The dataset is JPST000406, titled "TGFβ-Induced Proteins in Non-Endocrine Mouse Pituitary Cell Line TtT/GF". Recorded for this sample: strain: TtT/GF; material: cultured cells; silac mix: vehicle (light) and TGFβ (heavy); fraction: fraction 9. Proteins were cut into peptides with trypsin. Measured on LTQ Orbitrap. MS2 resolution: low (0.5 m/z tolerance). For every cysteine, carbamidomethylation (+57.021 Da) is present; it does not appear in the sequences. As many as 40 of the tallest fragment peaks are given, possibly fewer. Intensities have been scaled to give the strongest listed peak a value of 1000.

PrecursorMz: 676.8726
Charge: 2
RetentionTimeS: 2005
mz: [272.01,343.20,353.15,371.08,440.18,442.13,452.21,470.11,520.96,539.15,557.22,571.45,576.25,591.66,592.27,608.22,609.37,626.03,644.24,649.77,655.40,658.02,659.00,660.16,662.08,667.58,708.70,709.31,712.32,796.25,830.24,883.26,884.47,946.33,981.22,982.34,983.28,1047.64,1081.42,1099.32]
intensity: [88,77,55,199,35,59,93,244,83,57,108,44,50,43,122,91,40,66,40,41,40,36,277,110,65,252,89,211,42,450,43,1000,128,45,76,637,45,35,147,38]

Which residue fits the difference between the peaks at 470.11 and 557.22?
Gap 87.11: serine (S), residue mass 87.03.

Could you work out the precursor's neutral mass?
1351.731 Da [(m/z − 1.00728) × 2].

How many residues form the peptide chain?
13 amino acid residues.

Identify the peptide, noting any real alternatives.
{"TGLVVSSPTQETK(+6.02)": "firm"}

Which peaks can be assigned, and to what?
  709.31 y6
  796.25 y7
  883.26 y8
  982.34 y9
  1081.42 y10
  272.01 b3
  371.08 b4
  470.11 b5
  557.22 b6
  644.24 b7
  1099.32 b11
  353.15 b4-H2O
  452.21 b5-H2O
  539.15 b6-H2O
  343.20 a4
  667.58 precursor-H2O 2+
  983.28 y9 isotope

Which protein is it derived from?
Transmembrane protein 19 (Tmem19, Q91W52), residues 288 to 300.

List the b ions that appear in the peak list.
b3, b4, b5, b6, b7 and b11.